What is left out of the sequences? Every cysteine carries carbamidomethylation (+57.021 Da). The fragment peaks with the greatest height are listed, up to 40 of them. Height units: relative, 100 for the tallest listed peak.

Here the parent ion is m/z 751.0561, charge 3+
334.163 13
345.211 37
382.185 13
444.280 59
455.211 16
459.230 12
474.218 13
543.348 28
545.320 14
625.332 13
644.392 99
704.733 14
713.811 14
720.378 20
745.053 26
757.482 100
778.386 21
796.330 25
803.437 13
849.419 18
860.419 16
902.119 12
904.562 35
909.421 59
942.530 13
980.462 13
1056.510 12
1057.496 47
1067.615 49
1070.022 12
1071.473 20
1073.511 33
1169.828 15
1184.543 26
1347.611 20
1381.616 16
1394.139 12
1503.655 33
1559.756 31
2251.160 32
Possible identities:
#1 IAVDHNQMFQYFITVVPTK	99%
Modified residues: none | Mass error: -1.9 ppm | Cleavages seen: 10 of 18 | Organism: Mus musculus
Interpreted peaks:
- 757.48: y(7)
- 644.39: y(6)
- 909.42: b(8)
- 444.28: y(4)
- 1067.62: y(9)
- 345.21: y(3)
- 904.56: y(8)
- 2251.16: precursor
- 543.35: y(5)
- 745.05: precursor-H2O+++
- 1184.54: b(10)
- 778.39: b(7)
- 1347.61: b(11)
- 455.21: b(8)++
- 1056.51: b(9)

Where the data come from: This one is from Mus musculus. Experimental condition: material: sperm from caudal epididymis; time: 8 weeks old; multiplexed genotypes: Tmem232 knockout and wild type. The sample was digested using trypsin. Note that the instrument was timsTOF Pro. These are deconvoluted peaks, so an ion of higher charge, the precursor included, can appear at its 1+ m/z.